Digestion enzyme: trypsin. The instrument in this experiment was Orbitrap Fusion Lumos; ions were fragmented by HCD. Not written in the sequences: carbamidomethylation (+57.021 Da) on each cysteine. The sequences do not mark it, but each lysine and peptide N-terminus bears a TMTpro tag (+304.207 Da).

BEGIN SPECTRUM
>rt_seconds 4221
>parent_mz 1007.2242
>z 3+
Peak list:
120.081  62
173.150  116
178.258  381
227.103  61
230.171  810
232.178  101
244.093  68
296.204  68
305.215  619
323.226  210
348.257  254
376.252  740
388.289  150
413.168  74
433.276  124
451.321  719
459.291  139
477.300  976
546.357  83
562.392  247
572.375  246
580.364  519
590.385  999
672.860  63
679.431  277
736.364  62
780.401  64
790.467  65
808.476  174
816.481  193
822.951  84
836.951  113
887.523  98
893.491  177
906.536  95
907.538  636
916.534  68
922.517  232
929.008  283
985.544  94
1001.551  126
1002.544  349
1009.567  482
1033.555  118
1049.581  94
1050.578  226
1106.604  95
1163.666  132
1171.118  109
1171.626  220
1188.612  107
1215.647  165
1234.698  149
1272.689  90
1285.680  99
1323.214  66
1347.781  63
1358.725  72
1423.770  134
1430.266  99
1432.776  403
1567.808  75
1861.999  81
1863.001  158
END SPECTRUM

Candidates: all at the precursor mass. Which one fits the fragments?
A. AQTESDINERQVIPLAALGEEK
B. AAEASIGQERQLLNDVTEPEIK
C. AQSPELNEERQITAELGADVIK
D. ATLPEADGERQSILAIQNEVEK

D
A count of matched b and y ions gives 3 for A, 4 for B, 2 for C and 28 for D.

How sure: very high
Ion assignments: 227.103 is internal PE; 244.093 is internal NE; 305.215 is cleaved tag; 348.257 is a1; 376.252 is b1; 413.168 is internal PEAD; 451.321 is y1; 459.291 is b2-H2O; 477.300 is b2; 562.392 is a3; 572.375 is b3-H2O; 580.364 is y2; 590.385 is b3; 672.860 is b10^2; 679.431 is y3; 780.401 is b12^2; 790.467 is y4-H2O; 808.476 is y4; 816.481 is b5; 836.951 is b13^2; 887.523 is b6; 893.491 is b14^2; 916.534 is y13^2; 922.517 is y5; 929.008 is b15^2; 985.544 is b16^2; 1001.551 is precursor-NH3^3; 1002.544 is b7; 1009.567 is y15^2; 1033.555 is y6-NH3; 1049.581 is b17^2; 1050.578 is y6; 1106.604 is b18^2; 1163.666 is y7; 1171.118 is b19^2; 1171.626 is b19^2 13C; 1188.612 is b9; 1215.647 is y19^2; 1234.698 is y8; 1347.781 is y9